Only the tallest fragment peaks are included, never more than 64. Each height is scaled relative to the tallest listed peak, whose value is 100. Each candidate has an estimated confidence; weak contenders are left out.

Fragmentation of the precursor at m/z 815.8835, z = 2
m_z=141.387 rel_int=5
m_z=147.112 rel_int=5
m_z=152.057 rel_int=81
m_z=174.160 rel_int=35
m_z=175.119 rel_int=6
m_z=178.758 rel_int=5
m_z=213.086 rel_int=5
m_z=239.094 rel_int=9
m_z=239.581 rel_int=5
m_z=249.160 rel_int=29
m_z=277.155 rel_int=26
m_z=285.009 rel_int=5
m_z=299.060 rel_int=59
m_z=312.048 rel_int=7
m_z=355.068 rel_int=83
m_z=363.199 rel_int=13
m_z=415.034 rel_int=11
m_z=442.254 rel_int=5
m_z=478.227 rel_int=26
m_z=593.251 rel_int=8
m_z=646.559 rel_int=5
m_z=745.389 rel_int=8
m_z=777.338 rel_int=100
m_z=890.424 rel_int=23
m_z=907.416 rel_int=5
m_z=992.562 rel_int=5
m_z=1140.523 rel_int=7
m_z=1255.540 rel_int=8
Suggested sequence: LYVDSYIPSN(deam)DTSR - near certain
Mods: deamidation on N10 | Molecular formula: C71H107N17O27 | Theoretical neutral mass: 1629.7522 Da | Bonds covered: 9 of 13 | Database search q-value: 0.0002 | From protein: phosphoglucomutase (alpha-D-glucose-1,6-bisphosphate-dependent) (pgm-1, Q21742) | Position in protein: 520-533 | Taxon: Caenorhabditis elegans | Measured neutral mass: 1629.752 Da
Fragment assignments: 777.338 is y7, 249.160 is a2, 277.155 is b2, 478.227 is y4, 890.424 is y8, 363.199 is y3, 593.251 is y5, 1255.540 is y11, 1140.523 is y10, 175.119 is y1

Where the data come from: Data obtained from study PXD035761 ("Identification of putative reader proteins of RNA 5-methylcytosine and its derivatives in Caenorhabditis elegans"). The sample is from Caenorhabditis elegans. Recorded for this sample: material: whole worm lysate, RNA bait pulldown; time: gravid adult; medium: NGM plates with E. coli HB101. Peptides were produced with trypsin as the protease. Instrument | Q Exactive. Charge deconvolution was applied to those fragments whose charge was readable.